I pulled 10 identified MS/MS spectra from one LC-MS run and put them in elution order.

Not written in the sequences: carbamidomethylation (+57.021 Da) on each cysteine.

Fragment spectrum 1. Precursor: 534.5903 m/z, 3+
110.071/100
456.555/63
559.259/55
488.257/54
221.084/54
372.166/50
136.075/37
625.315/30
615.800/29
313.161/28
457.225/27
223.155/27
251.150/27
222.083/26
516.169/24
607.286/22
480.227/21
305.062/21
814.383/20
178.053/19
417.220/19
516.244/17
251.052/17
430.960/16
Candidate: YAHLGTGNYHAGNAR - near certain
Modifications: none; Precursor mass error: -0.3 ppm; Bond coverage: 8 of 14; Precursor neutral mass: 1600.749 Da; Stretches of unproven order: Y1-A2, G5-T6, G7-N8, G12-R15
Explained peaks:
110.071: immonium H
136.075: immonium Y
223.155: int(HL-CO)
251.150: int(HL)
313.161: y6++
372.166: b3
417.220: y4
456.555: y13+++
480.227: y9++
488.257: y5
559.259: y11++
607.286: y12-NH3++
615.800: y12++
625.315: y6
814.383: b8

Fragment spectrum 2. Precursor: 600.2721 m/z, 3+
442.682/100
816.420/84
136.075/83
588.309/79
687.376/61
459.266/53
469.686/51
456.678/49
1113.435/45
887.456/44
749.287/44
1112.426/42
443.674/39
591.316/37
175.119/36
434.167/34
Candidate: DTDRM[Oxidation]NYAEVENGIR - near certain
Modifications: oxidation on M5; Precursor mass error: -0.4 ppm; Bond coverage: 7 of 14; Precursor neutral mass: 1797.794 Da; Stretches of unproven order: D1-N6, N12-I14
Explained peaks:
136.075: immonium Y
175.119: y1
456.678: b7++
459.266: y4
588.309: y5
687.376: y6
749.287: b6
816.420: y7
887.456: y8
1112.426: b9
1113.435: b9 M+1

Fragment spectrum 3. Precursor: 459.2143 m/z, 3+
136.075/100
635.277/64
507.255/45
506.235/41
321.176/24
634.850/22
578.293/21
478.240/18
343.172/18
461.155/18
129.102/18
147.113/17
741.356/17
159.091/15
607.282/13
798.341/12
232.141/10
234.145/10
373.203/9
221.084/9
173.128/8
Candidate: REGYEYAWSSK - near certain
Modifications: none; Precursor mass error: +0.5 ppm; Bond coverage: 8 of 10; Precursor neutral mass: 1374.621 Da; Stretches of unproven order: R1-G3
Explained peaks:
129.102: y1-H2O
136.075: immonium Y
147.113: y1
159.091: immonium W
234.145: y2
321.176: y3
343.172: b3
478.240: a4
506.235: b4
507.255: y4
578.293: y5
607.282: a5
635.277: b5
741.356: y6
798.341: b6

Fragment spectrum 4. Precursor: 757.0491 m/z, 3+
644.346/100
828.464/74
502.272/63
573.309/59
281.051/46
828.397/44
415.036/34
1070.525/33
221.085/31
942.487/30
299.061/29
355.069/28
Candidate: TYNVHAAALEADGQALAAAQQR - very likely
Modifications: none; Precursor mass error: +0.3 ppm; Bond coverage: 6 of 21; Precursor neutral mass: 2268.125 Da; Stretches of unproven order: T1-A8, L9-E10, A11-Q14, A15-L16, A19-R22
Explained peaks:
502.272: y4
573.309: y5
644.346: y6
828.397: b8
828.464: y8
1070.525: b10

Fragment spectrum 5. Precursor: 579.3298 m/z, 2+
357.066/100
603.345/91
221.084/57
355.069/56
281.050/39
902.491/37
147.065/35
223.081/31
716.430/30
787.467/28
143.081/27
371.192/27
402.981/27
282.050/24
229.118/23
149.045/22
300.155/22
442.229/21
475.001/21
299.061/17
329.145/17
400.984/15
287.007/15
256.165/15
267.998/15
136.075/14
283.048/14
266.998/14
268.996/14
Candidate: AALDALGASGLAK - very likely
Modifications: none; Precursor mass error: -0.1 ppm; Bond coverage: 5 of 12; Precursor neutral mass: 1156.645 Da; Stretches of unproven order: G7-K13
Explained peaks:
143.081: b2
256.165: b3
300.155: int(ALD)
371.192: b4
442.229: b5
603.345: y7
716.430: y8
787.467: y9
902.491: y10

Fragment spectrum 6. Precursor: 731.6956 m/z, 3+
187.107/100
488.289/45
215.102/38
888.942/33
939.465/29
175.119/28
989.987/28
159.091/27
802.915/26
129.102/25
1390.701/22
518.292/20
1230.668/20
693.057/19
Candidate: DVTTGDTLCDEKNIITLER - very likely
Modifications: only the fixed ones; Precursor mass error: +0.9 ppm; Bond coverage: 8 of 18; Precursor neutral mass: 2192.065 Da; Stretches of unproven order: D1-V2, G5-D6, T7-L8, D10-I15, T16-E18
Explained peaks:
175.119: y1
187.107: a2
215.102: b2
518.292: y4
802.915: y13++
888.942: y15++
939.465: y16++
989.987: y17++
1230.668: y10
1390.701: y11

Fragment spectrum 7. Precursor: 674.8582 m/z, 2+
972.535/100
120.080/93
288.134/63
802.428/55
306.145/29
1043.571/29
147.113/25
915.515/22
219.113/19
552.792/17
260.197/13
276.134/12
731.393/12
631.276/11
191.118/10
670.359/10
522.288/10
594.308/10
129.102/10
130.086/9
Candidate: GTFAGLANDELLK - near certain
Modifications: none; Precursor mass error: -1.2 ppm; Bond coverage: 7 of 12; Precursor neutral mass: 1347.702 Da; Stretches of unproven order: G1-F3, N8-L11
Explained peaks:
120.080: immonium F
129.102: y1-H2O
130.086: y1-NH3
147.113: y1
191.118: int(FA-CO)
219.113: int(FA)
260.197: y2
276.134: int(FAG)
288.134: b3-H2O
306.145: b3
522.288: y10++
731.393: y6
802.428: y7
915.515: y8
972.535: y9
1043.571: y10

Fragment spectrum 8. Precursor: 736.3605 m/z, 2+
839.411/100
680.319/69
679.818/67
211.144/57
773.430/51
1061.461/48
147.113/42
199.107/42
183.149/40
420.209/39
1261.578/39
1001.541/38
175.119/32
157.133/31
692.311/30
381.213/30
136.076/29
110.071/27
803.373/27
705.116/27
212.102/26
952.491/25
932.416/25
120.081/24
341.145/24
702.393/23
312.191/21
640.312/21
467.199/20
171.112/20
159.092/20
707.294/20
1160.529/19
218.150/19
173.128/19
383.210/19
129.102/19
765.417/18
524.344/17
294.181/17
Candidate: LPTVEEYMQYAK - near certain
Modifications: none; Precursor mass error: -0.0 ppm; Bond coverage: 10 of 11; Precursor neutral mass: 1470.706 Da; Stretches of unproven order: M8-Q9
Explained peaks:
129.102: y1-H2O
136.076: immonium Y
147.113: y1
183.149: a2
211.144: b2
218.150: y2
294.181: b3-H2O
312.191: b3
381.213: y3
640.312: y5
679.818: y11++
680.319: y11++ M+1
803.373: y6
932.416: y7
1061.461: y8
1160.529: y9
1261.578: y10

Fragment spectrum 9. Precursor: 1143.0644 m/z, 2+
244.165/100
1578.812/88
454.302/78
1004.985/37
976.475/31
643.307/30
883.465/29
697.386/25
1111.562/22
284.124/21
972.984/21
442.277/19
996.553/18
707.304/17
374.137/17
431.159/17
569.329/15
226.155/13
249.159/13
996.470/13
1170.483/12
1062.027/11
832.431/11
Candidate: YLGPEM[Oxidation]PNEELLWQDPLPK - near certain
Modifications: oxidation on M6; Precursor mass error: +2.5 ppm; Bond coverage: 9 of 18; Precursor neutral mass: 2284.114 Da; Stretches of unproven order: Y1-L2, P4-M6, P7-L11, P16-L17, P18-K19
Explained peaks:
226.155: y2-H2O
244.165: y2
249.159: a2
284.124: int(GPE)
374.137: int(PEM[Oxidation])
431.159: int(GPEM[Oxidation])
454.302: y4
569.329: y5
643.307: b6-CH4SO
697.386: y6
707.304: b6
883.465: y7
972.984: y17-CH4SO++
976.475: y16++
996.470: y17-NH3++
996.553: y8
1004.985: y17++
1578.812: y13

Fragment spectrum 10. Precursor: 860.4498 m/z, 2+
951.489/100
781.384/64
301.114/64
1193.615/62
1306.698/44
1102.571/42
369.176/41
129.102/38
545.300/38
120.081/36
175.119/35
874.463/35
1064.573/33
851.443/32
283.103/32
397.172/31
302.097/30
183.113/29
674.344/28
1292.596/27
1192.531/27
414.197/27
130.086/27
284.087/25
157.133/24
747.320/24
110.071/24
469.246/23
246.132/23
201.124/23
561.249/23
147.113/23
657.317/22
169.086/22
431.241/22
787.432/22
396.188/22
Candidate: QGDIIELGITATEFGR - very likely
Modifications: none; Precursor mass error: +0.7 ppm; Bond coverage: 7 of 15; Precursor neutral mass: 1718.885 Da; Stretches of unproven order: Q1-D3, G8-I9, T10-G15
Explained peaks:
120.081: immonium F
175.119: y1
283.103: b3-H2O
284.087: b3-NH3
301.114: b3
396.188: b4-H2O
397.172: b4-NH3
414.197: b4
781.384: y7
851.443: p-H2O++
951.489: y9
1064.573: y10
1193.615: y11
1306.698: y12
Apparently also in the isolation window: GVAM[Oxidation]ASPFGSEAAVIAEVSIENGQVK/3 at m/z 859.77, with y1 147.113, y5 545.300, y6 674.344, y7 787.432, y8 874.463, y10 1102.571, b13 1192.531

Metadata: Experimental condition: material: biological traces on historical clothing; extract: SDS-PAGE single band, trypsin digest. Enzymatic digestion was performed using trypsin. Instrument for these spectra: Orbitrap Astral.